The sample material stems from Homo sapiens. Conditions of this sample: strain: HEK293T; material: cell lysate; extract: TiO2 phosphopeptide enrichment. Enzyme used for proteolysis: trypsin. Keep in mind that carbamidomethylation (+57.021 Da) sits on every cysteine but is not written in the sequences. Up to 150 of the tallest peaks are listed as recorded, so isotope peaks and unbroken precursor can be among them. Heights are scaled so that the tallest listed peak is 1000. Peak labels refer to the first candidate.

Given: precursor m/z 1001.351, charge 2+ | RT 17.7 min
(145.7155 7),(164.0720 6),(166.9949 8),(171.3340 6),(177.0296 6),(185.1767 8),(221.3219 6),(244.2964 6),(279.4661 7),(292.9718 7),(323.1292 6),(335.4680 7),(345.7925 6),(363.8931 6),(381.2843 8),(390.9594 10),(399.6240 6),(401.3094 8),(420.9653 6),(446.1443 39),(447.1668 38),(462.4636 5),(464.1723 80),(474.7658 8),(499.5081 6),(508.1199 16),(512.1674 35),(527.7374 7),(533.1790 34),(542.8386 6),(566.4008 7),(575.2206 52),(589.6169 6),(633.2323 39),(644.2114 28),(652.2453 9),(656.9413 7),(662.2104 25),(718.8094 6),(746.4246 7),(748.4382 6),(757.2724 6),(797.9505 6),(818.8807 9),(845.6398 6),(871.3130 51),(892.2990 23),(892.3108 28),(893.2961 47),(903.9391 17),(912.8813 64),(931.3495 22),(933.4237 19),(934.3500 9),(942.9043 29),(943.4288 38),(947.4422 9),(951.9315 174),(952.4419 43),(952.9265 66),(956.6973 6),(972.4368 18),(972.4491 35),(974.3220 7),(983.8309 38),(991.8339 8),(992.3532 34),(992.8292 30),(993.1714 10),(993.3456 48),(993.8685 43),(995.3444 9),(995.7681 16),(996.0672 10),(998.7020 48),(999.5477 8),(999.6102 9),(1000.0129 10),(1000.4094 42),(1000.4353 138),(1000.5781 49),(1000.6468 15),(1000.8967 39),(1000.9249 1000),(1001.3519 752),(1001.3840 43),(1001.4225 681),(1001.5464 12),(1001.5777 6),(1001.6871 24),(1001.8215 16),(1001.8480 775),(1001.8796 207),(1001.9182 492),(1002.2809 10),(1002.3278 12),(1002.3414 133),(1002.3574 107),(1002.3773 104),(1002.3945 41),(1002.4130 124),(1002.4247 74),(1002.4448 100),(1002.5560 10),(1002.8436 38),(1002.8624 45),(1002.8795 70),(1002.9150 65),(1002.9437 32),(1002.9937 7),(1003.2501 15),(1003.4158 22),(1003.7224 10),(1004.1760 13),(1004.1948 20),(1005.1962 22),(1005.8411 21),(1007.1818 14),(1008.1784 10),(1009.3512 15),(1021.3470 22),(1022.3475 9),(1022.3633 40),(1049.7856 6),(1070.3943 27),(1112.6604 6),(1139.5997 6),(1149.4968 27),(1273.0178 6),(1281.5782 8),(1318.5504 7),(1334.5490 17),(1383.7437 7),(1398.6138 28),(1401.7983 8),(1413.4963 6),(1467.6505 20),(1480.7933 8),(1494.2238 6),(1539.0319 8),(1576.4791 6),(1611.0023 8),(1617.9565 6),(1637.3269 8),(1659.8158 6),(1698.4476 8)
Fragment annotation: 533.1790 [y3] | 662.2104 [y4] | 892.3108 [y6] | 1021.3470 [y7] | 464.1723 [b4] | 644.2114 [y4-H2O] | 575.2206 [b5-H2O] | 992.3532 [p-H2O++] | 992.8292 [p-NH3++] | 1022.3475 [y7 isotope]
Possible sequences:
  FNDSEGDDTEETEDY(ph)R (prob. 0.90)
Explained intensity: 5%; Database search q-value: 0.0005; Protein: Bcl-2-associated transcription factor 1 (BCLAF1, Q9NYF8); Position in protein: 394-409; Species: Homo sapiens; Order not shown by the fragments: F1-S4, E5-T9, E11-T12, D14-R16